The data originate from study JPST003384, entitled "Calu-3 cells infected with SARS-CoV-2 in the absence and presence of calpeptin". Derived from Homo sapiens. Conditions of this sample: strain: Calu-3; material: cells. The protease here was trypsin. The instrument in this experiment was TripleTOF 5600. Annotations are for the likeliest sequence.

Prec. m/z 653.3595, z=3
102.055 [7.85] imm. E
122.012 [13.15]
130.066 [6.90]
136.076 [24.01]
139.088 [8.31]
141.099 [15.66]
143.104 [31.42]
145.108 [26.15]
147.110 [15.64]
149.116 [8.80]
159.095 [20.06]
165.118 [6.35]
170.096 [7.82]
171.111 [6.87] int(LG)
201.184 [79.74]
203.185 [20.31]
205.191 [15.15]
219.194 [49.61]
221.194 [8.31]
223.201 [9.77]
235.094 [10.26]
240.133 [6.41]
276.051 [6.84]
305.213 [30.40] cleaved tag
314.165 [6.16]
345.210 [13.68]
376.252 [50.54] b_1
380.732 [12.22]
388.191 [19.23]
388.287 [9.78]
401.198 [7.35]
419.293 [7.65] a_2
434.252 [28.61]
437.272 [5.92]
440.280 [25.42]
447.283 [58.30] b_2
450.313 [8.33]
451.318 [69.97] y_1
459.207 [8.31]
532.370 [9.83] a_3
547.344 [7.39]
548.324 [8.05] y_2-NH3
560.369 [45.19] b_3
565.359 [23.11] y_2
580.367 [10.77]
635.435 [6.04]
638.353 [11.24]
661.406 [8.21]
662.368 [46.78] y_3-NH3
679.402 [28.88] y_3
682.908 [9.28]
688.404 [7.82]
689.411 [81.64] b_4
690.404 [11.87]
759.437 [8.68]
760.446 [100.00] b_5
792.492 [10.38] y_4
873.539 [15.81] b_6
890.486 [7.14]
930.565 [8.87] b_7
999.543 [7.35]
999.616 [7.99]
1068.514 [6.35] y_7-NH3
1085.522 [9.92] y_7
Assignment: (itraq8)-AALEALGSC(mmts)LNNK(itraq8) (99%)
Modified residues: an iTRAQ 8-plex tag on the N-terminus, methylthio (MMTS) blocking on C9 and an iTRAQ 8-plex tag on K13; Chemical formula: C69[13C]14H144N22[15N]2O25S2; Mass error: -1.0 ppm; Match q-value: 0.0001; Source protein: Serine hydroxymethyltransferase, mitochondrial (SHMT2, P34897); Protein positions: 83-95; Protein's organism: Homo sapiens; Observed mass: 1957.057 Da